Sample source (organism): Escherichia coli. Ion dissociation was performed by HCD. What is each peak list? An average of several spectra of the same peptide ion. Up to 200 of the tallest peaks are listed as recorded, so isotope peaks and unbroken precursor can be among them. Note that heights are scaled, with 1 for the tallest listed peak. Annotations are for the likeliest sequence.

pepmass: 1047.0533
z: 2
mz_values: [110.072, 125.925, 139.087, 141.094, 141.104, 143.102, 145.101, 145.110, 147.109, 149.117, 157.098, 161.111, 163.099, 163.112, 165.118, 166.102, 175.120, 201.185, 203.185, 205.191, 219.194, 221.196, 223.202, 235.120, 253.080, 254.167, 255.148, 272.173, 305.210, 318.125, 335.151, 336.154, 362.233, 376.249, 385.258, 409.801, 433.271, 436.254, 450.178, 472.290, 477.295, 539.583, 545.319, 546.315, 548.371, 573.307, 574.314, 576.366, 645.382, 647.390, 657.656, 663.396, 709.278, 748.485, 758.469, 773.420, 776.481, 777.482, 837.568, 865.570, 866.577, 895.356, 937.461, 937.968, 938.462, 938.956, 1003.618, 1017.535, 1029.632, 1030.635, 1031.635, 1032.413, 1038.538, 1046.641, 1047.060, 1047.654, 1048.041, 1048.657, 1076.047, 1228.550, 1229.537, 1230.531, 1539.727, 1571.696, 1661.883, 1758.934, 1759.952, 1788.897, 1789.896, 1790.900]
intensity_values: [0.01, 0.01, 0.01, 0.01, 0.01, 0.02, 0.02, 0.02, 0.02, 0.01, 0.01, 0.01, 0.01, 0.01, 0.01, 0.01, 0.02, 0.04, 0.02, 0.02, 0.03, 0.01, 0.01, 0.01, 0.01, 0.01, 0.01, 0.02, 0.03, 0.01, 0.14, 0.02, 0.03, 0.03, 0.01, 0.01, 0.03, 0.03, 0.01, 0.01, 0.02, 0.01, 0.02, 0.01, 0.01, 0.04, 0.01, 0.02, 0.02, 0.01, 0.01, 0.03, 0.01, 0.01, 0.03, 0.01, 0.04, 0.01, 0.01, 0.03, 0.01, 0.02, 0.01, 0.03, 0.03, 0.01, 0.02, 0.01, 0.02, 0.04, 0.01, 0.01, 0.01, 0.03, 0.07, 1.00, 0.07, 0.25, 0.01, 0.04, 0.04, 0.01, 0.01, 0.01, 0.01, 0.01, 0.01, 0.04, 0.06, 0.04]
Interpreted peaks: y1 +R at 175.120; y2 +C[Carbamidomethyl] at 335.151; y3 +D at 450.178; y5 +C[Carbamidomethyl]V at 709.278; y6 +W at 895.356; y7 +H at 1032.413; y9 +PV at 1228.550; b1 +[iTRAQ8plex]-G at 362.233; b2 +A at 433.271; b3 +K[iTRAQ8plex] at 865.570; b10 at 1758.934; y2-NH3 at 318.125; a3 at 837.568; precursor-NH3 2+ at 1038.538; precursor 2+ at 1047.060; immonium H at 110.072; intact tag at 305.210; y2 isotope at 336.154; b3 isotope at 866.577; y9 isotope at 1229.537; y9 2nd isotope at 1230.531; b10 isotope at 1759.952
ID: [iTRAQ8plex]-GAK[iTRAQ8plex]PVHWC[Carbamidomethyl]VDC[Carbamidomethyl]R
How sure: 0.99
Modified residues: an iTRAQ 8-plex tag on the N-terminus, an iTRAQ 8-plex tag on K3, carbamidomethylation on C8 and carbamidomethylation on C11
Calculated monoisotopic mass: 2092.0920 Da
Intensity explained: 19%
Species: Escherichia coli